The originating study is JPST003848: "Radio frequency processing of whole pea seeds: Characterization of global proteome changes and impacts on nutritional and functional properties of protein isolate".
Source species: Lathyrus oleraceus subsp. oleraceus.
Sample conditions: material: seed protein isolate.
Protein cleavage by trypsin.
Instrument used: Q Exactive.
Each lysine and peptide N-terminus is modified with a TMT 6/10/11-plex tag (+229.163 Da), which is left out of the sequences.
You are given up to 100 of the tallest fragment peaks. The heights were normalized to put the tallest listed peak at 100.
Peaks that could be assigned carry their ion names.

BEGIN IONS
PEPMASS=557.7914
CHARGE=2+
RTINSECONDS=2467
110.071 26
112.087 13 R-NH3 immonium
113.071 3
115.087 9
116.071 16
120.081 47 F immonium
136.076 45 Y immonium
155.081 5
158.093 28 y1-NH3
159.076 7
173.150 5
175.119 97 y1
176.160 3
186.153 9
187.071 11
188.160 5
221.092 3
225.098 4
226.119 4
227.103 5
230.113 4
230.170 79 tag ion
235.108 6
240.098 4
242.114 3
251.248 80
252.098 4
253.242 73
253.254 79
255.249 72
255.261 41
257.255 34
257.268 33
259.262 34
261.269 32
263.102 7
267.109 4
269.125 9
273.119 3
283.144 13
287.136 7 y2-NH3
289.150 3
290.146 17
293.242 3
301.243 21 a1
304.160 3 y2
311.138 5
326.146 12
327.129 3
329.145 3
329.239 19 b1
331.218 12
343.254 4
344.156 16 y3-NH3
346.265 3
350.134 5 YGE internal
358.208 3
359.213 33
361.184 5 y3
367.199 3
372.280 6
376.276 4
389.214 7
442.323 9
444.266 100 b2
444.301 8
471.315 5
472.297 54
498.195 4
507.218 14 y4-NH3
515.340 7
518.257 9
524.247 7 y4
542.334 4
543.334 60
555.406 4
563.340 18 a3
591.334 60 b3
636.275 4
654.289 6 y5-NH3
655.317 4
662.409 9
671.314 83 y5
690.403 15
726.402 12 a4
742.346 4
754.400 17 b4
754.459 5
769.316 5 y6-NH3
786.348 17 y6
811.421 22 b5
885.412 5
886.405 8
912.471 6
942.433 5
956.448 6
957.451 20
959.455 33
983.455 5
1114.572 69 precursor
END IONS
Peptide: VDFYGER
Confidence: very strong
Alternatives: none close
Theoretical neutral mass: 1113.5658 Da | Error: +2.2 ppm | Share of listed intensity explained: 43% | Bonds covered: 6 of 6 | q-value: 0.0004 | Observed mass: 1113.568 Da